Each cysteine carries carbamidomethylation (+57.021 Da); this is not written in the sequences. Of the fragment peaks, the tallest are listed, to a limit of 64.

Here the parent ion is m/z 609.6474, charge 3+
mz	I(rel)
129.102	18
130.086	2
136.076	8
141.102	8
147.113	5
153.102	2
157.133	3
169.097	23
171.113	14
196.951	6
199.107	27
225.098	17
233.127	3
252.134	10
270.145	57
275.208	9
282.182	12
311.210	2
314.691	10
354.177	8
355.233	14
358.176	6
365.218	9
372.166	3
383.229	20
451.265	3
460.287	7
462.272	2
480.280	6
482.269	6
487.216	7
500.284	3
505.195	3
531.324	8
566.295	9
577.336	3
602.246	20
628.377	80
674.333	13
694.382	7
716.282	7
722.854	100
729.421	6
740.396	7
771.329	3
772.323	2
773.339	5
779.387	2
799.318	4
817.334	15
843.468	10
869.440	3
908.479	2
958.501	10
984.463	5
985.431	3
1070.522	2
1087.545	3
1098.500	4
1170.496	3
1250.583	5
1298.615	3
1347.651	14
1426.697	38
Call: TPALPPYEDNTPAGQKK
Confidence: high
Modified residues: none; Formula: C81H127N21O27; Precursor mass error: -0.4 ppm; Explained intensity: 85%; Bond coverage: 14 of 16; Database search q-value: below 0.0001; From protein: Valine--tRNA ligase, mitochondrial (SMACR_05409, A0A8S8ZMW2); Location: 104-120; Organism: Sordaria macrospora; Order taken from the database: T1-P2, G14-Q15
Peaks accounted for:
| m/z | ion |
|---|---|
| 147.113 | y1 |
| 275.208 | y2 |
| 460.287 | y4 |
| 531.324 | y5 |
| 628.377 | y6 |
| 314.691 | y6++ |
| 729.421 | y7 |
| 365.218 | y7++ |
| 843.468 | y8 |
| 958.501 | y9 |
| 1087.545 | y10 |
| 1347.651 | y12 |
| 674.333 | y12++ |
| 722.854 | y13++ |
| 199.107 | b2 |
| 270.145 | b3 |
| 383.229 | b4 |
| 480.280 | b5 |
| 577.336 | b6 |
| 740.396 | b7 |
| 869.440 | b8 |
| 984.463 | b9 |
| 1098.500 | b10 |
| 129.102 | y1-H2O |
| 130.086 | y1-NH3 |
| 1426.697 | y13-H2O |
| 252.134 | b3-H2O |
| 462.272 | b5-H2O |
| 171.113 | a2 |
| 355.233 | a4 |
| 141.102 | internal PA-CO |
| 169.097 | internal PA |
| 282.182 | internal PAL |
| 354.177 | internal PAGQ |
| 358.176 | internal PPY |
| 482.269 | internal PAGQK |
| 487.216 | internal PPYE |
| 505.195 | internal PYED |
| 602.246 | internal PPYED |
| 716.282 | internal PPYEDN |
| 136.076 | imm. Y |

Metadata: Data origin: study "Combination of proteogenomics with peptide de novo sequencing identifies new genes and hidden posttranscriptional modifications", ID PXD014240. The sample was sourced from Sordaria macrospora. Recorded for this sample: strain: R19027 (wild type); genotype: wild type; genome: PRJNA391581; material: mycelium; time: 7 days; medium: BMM liquid medium; method: trypsin digestion, pH 8. Protease: trypsin.